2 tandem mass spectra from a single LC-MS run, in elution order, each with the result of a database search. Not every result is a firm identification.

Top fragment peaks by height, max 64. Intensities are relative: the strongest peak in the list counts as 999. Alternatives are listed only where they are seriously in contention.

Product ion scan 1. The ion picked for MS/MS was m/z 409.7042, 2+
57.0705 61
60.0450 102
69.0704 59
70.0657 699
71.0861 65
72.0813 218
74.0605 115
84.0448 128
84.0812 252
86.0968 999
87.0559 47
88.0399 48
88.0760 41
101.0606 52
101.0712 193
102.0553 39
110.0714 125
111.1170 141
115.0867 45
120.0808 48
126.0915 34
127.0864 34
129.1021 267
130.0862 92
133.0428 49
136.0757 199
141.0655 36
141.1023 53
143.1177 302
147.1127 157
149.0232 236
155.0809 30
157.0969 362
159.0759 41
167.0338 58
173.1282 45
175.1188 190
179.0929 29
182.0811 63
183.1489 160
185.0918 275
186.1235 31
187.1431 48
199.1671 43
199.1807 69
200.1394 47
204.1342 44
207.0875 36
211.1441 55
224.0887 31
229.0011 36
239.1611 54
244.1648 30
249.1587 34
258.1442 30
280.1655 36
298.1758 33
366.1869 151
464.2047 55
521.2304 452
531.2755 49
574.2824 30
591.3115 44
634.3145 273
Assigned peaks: 175.1188 (y1 +R), 464.2047 (y4 +SSD), 521.2304 (y5 +G), 634.3145 (y6 +L), 366.1869 (y7^2 +P), 185.0918 (b2 +SP), 298.1758 (b3 +L), 280.1655 (b3-H2O), 60.0450 (a1), 157.0969 (a2), 183.1489 (int. PL-CO), 211.1441 (int. PL), 258.1442 (int. LGS), 70.0657 (immonium P), 86.0968 (immonium L/I), 88.0399 (immonium D)
Candidate: SPLGSSDR [confident, 98%]

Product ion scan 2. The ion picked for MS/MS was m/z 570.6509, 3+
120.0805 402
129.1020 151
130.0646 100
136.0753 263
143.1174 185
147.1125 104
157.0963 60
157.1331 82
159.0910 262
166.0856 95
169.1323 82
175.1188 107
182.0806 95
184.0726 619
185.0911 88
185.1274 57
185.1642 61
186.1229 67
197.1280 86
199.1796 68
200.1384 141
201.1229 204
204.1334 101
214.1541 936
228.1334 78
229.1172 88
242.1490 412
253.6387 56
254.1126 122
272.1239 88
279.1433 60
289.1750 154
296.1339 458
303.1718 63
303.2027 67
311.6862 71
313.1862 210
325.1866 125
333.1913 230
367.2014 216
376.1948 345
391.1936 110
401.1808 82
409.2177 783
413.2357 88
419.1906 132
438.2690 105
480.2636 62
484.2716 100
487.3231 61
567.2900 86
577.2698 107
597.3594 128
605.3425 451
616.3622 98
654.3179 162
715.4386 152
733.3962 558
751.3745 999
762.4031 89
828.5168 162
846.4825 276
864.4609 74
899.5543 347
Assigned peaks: 147.1125 (y1 +K), 333.1913 (y2 +W), 480.2636 (y3 +F), 567.2900 (y4 +S), 654.3179 (y5 +S), 751.3745 (y6 +P), 376.1948 (y6^2), 864.4609 (y7 +L), 296.1339 (b2 +(cam)-TH), 409.2177 (b3 +L), 253.6387 (b4^2 +P), 605.3425 (b5 +V), 303.1718 (b5^2), 733.3962 (b6 +Q), 367.2014 (b6^2), 846.4825 (b7 +L), 129.1020 (y1-H2O), 157.0963 (int. PS-CO), 169.1323 (int. PV-CO), 185.0911 (int. PS), 197.1280 (int. PV), 200.1384 (int. VQ-CO), 214.1541 (int. QL-CO), 228.1334 (int. VQ), 242.1490 (int. QL), 254.1126 (int. PSS-H2O), 272.1239 (int. PSS), 325.1866 (int. PVQ), 419.1906 (int. PSSF), 438.2690 (int. LPVQ), 120.0805 (immonium F), 159.0910 (immonium W)
Candidate: (cam)-THLPVQLLPSSFWK [possible, 55%]; alternatively TH(cam)LPVQLLPSSFWK [unlikely, 15%]
Positional isomers that this scan does not fully resolve.

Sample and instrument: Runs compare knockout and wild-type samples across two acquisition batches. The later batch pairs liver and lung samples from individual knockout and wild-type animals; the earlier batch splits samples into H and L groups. The digestion used trypsin. Dissociation method: HCD.